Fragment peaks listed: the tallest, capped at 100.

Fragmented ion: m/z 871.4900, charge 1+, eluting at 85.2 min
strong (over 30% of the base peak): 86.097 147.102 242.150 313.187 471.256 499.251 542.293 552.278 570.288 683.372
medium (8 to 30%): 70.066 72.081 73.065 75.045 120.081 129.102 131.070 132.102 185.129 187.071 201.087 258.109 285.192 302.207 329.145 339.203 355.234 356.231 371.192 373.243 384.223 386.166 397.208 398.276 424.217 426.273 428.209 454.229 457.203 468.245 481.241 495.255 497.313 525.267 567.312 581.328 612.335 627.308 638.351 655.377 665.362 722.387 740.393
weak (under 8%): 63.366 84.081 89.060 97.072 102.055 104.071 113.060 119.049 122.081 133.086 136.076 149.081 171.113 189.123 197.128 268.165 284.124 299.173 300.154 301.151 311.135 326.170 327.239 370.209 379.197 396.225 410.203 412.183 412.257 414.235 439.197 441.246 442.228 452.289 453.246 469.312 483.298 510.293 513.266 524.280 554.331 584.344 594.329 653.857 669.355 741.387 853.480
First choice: GEAAGLALGL - 98%
PTMs: none | Formula: C38H66N10O13 | Calculated mass: 870.4811 Da | Backbone bonds with an ion: 8 of 9 | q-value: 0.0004 | Source protein: 26S proteasome non-ATPase regulatory subunit 1 (PSMD1, Q99460) | Protein positions: 509-518 | Measured neutral mass: 870.483 Da
Peaks accounted for:
  132.102 y1 +L
  189.123 y2 +G
  302.207 y3 +L
  373.243 y4 +A
  187.071 b2 +GE
  258.109 b3 +A
  329.145 b4 +A
  386.166 b5 +G
  499.251 b6 +L
  570.288 b7 +A
  683.372 b8 +L
  740.393 b9 +G
  171.113 y2-H2O
  355.234 y4-H2O
  481.241 b6-H2O
  552.278 b7-H2O
  665.362 b8-H2O
  722.387 b9-H2O
  301.151 a4
  471.256 a6
  542.293 a7
  655.377 a8
  853.480 parent-H2O
  242.150 internal-AGL
  313.187 internal-AAGL
  86.097 L/I immonium
  102.055 E immonium

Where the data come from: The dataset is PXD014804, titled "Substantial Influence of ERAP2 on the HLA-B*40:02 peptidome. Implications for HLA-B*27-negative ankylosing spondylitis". The sample analysed here came from Homo sapiens. Sample details: strain: HMy2.C1R transfected with HLA-B*40:02; material: B lymphoblastoid cells; extract: HLA class I-bound peptides (W6/32 immunoaffinity, acid elution). Take into account that no protease digestion was applied to these peptides. The fragmentation method was HCD, and the measurements were made on Q Exactive.